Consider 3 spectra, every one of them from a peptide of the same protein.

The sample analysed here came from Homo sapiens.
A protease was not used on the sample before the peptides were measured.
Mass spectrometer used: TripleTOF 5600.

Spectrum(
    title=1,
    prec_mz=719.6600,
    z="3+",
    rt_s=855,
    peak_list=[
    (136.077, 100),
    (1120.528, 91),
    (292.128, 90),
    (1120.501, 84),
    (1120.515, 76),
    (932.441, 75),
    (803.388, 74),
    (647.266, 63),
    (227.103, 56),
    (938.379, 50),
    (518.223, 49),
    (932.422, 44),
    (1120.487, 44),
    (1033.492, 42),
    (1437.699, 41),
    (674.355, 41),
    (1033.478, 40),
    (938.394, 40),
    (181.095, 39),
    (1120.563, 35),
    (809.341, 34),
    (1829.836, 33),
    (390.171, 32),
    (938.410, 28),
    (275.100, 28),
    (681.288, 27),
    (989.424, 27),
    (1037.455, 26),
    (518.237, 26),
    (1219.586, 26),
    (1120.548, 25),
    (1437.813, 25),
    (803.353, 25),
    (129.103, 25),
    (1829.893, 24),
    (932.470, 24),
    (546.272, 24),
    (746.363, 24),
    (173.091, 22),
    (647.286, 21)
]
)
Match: YQPEYQEVSTEEQREEI (99%)
Matched peaks: [(136.077, "immonium Y"), (227.103, "internal PE"), (275.100, "b2-NH3"), (292.128, "b2"), (518.223, "b4"), (647.266, "internal PEYQE"), (674.355, "y5"), (681.288, "b5"), (803.388, "y6"), (809.341, "b6"), (932.441, "y7"), (938.394, "b7"), (1033.478, "y8"), (1037.455, "b8"), (1120.515, "y9"), (1219.586, "y10")]

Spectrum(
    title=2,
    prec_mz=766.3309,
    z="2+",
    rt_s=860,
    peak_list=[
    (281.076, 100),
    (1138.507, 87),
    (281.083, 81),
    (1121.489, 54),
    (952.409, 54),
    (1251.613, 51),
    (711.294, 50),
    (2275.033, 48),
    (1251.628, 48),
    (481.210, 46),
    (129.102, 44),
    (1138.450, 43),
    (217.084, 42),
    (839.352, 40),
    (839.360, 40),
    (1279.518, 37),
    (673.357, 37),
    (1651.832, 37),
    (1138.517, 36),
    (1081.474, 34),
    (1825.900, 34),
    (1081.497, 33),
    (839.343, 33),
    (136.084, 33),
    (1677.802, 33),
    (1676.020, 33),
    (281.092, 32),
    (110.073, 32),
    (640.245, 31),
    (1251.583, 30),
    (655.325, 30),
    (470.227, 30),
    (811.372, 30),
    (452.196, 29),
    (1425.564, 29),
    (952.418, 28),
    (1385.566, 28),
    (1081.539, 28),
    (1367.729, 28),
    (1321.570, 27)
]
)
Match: ANADHMAQIEGLM(+15.99)D (99%)
Matched peaks: [(110.073, "immonium H"), (217.084, "y2-CH4SO"), (281.083, "y2"), (640.245, "b6"), (711.294, "b7"), (839.343, "b8"), (952.418, "b9"), (1081.474, "b10"), (1121.489, "b11-NH3"), (1138.507, "b11"), (1251.583, "b12")]

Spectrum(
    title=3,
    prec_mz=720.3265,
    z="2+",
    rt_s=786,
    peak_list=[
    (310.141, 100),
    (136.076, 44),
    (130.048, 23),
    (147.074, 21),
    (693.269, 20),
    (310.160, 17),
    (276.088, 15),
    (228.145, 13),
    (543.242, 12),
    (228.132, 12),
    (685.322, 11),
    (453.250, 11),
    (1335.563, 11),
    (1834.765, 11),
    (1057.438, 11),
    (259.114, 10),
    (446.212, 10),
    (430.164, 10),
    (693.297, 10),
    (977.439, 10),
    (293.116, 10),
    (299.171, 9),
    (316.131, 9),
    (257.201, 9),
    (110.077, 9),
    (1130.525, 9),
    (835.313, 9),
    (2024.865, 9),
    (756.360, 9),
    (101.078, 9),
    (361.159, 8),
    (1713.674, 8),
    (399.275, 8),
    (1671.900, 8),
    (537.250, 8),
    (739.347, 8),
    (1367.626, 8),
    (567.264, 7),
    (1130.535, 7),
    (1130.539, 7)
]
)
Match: INADEAAAM(+15.99)GAVYQ (99%)
Matched peaks: [(130.048, "y1-NH3"), (136.076, "immonium Y"), (147.074, "y1"), (228.132, "b2"), (293.116, "y2-NH3"), (299.171, "b3"), (310.141, "y2"), (543.242, "b5"), (685.322, "b7"), (756.360, "b8"), (1130.525, "b12")]

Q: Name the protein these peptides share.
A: Hypoxia up-regulated protein 1 (HYOU1, Q9Y4L1).

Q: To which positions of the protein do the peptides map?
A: ANADHMAQIEGLMD (322-335), INADEAAAMGAVYQ (409-422), YQPEYQEVSTEEQREEI (755-771).

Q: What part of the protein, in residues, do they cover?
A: Residue count: 45 covered of 999 total (5%).